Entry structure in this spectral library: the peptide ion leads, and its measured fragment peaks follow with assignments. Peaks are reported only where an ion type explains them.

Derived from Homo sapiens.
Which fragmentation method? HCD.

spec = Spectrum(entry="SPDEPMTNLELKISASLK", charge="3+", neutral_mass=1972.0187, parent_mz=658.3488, mass=[129.103, 130.087, 147.113, 157.098, 159.077, 185.092, 201.106, 201.124, 213.087, 217.081, 227.105, 229.101, 245.077, 282.109, 300.120, 342.131, 347.230, 401.167, 411.151, 429.163, 430.287, 444.193, 505.298, 600.372, 618.386, 629.338, 652.345, 724.414, 746.478, 763.940, 764.435, 772.941, 828.458, 837.465, 859.565, 872.342, 894.976, 988.606, 1101.686, 1316.784], I=[264, 102, 163, 260, 51, 213, 84, 41, 201, 55, 39, 55, 49, 117, 346, 141, 53, 112, 53, 296, 42, 39, 151, 42, 181, 226, 40, 111, 153, 62, 115, 999, 146, 123, 140, 49, 209, 149, 44, 69], ann=["y(1)-H2O", "y(1)-NH3", "y(1)", "a(2)", "internal SA", "b(2)", "internal PM-CO", "y(4)-NH3²⁺", "internal PD", "internal DE-CO", "internal EP", "internal PM", "internal DE", "b(3)-H2O", "b(3)", "internal PDE", "y(3)", "a(4)", "b(4)-H2O", "b(4)", "y(8)²⁺", "internal PMTN", "y(5)", "y(6)-H2O", "y(6)", "y(17)³⁺", "precursor-H2O³⁺", "y(13)²⁺", "y(7)", "y(14)-H2O²⁺", "y(14)-NH3²⁺", "y(14)²⁺", "y(15)-H2O²⁺", "y(15)²⁺", "y(8)", "b(8)", "y(16)²⁺", "y(9)", "y(10)", "y(12)"])
Est. probability: 0.99

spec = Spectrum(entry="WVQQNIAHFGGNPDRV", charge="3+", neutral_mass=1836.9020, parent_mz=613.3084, mass=[101.072, 110.072, 120.081, 159.092, 258.161, 274.187, 286.155, 486.272, 499.741, 704.349, 714.354, 767.879, 768.375, 776.884, 822.435, 826.421, 861.423, 998.485, 1069.516], I=[375, 790, 583, 999, 970, 291, 148, 174, 217, 198, 582, 237, 413, 147, 185, 168, 653, 496, 493], ann=["imm Q", "imm H", "imm F", "imm W", "a(2)", "y(2)", "b(2)", "y(4)", "y(9)²⁺", "y(13)-NH3²⁺", "y(7)", "y(14)-H2O²⁺", "y(14)-NH3²⁺", "y(14)²⁺", "b(7)-H2O", "y(15)²⁺", "y(8)", "y(9)", "y(10)"])
Est. probability: 0.99

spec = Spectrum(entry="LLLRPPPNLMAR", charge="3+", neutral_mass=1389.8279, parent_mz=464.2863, mass=[175.120, 199.182, 227.176, 270.194, 297.211, 345.739, 377.200, 391.204, 399.721, 448.248, 490.285, 496.366, 574.328, 582.840, 604.332, 630.868, 639.380, 701.379, 895.485, 901.570], I=[505, 608, 183, 167, 214, 98, 144, 66, 82, 140, 95, 77, 126, 999, 86, 87, 483, 171, 423, 84], ann=["y(1)", "a(2)", "b(2)", "internal LR", "b(5)²⁺", "b(6)²⁺", "y(3)", "y(7)-NH3²⁺", "y(7)²⁺", "y(8)²⁺", "y(4)", "b(4)", "y(10)-NH3²⁺", "y(10)²⁺", "y(5)", "y(11)-NH3²⁺", "y(11)²⁺", "y(6)", "y(8)", "b(8)"])
Est. probability: 0.99

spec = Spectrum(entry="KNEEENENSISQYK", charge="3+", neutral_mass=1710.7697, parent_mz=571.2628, mass=[129.102, 130.087, 136.075, 147.113, 173.129, 201.124, 202.082, 216.098, 226.082, 243.145, 244.093, 310.176, 372.187, 420.223, 421.209, 438.237, 483.216, 501.230, 525.267, 537.721, 612.265, 630.271, 638.354, 725.383, 727.289, 744.314, 821.423, 822.406, 839.432, 856.335, 873.360, 970.376, 1056.414], I=[350, 57, 101, 164, 52, 30, 30, 198, 135, 45, 126, 301, 32, 31, 35, 60, 34, 130, 999, 105, 109, 126, 331, 411, 137, 200, 38, 131, 224, 40, 159, 38, 59], ann=["y(1)-H2O", "y(1)-NH3", "imm Y", "y(1)", "internal SI-CO", "internal SI", "internal NS", "internal SQ", "internal NE-H2O", "b(2)", "internal NE", "y(2)", "b(3)", "y(7)²⁺", "y(3)-NH3", "y(3)", "b(4)-H2O", "b(4)", "y(4)", "b(9)²⁺", "b(5)-H2O", "b(5)", "y(5)", "y(6)", "b(6)-NH3", "b(6)", "y(7)-H2O", "y(7)-NH3", "y(7)", "b(7)-NH3", "b(7)", "b(8)-NH3", "b(9)-H2O"])
Est. probability: 0.99

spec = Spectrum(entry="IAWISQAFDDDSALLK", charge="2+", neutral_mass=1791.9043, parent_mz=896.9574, mass=[120.081, 130.086, 147.113, 157.134, 159.092, 185.129, 201.122, 216.099, 230.129, 258.124, 260.197, 272.177, 287.135, 300.169, 371.208, 373.276, 531.351, 761.407, 876.432, 1023.508, 1094.535, 1205.563, 1309.625], I=[36, 37, 45, 51, 999, 113, 20, 32, 36, 224, 46, 245, 37, 30, 381, 30, 106, 116, 98, 213, 220, 59, 252], ann=["imm F", "y(1)-NH3", "y(1)", "a(2)", "imm W", "b(2)", "internal IS", "internal SQ", "internal AW-CO", "internal AW", "y(2)", "internal WI-CO", "internal SQA", "internal WI", "b(3)", "y(3)", "y(5)", "y(7)", "y(8)", "y(9)", "y(10)", "y(11)-NH3", "y(12)"])
Est. probability: 0.99